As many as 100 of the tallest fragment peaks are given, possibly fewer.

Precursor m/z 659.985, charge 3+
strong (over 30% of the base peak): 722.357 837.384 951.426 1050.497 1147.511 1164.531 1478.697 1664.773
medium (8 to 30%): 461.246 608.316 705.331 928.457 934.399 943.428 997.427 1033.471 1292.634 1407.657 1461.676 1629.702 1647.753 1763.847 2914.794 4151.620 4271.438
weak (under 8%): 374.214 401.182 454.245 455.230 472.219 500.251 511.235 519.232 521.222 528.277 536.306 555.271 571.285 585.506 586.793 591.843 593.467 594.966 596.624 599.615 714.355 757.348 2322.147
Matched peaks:
mz,ion
374.214,y3
401.182,DVW internal
461.246,y4
472.219,DVWA internal
500.251,b4
571.285,b5
608.316,y5
705.331,y6-NH3
722.357,y6
837.384,y7
928.457,b8
934.399,y8-NH3
951.426,y8
1033.471,y9-NH3
1050.497,y9
1147.511,y10-NH3
1164.531,y10
1292.634,y11
1407.657,y12
1461.676,y13-NH3
1478.697,y13
1647.753,y14-NH3
1664.773,y14
1763.847,y15
Peptide: VDVWADKNVNDNFSAQR (99%)
Modifications: none; Molecular formula: C85H128N26O29; Intensity explained: 85%; Bond coverage: 13 of 16; From protein: V-type ATP synthase alpha chain (atpA, Q184E7); Taxon: Clostridioides difficile

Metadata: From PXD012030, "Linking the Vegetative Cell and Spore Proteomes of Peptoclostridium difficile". The sample comes from Clostridioides difficile 630. Bead-beating lysis, reduction/alkylation, Lys-C/trypsin digestion, C18 desalting, ZIC-HILIC fractionation into 10 fractions; nanoLC C18 (120 min gradient) on Apex Ultra 7 T FT-ICR, data-dependent MS/MS; 15N metabolic labelling of vegetative cells. The protein sample was treated with trypsin for digestion.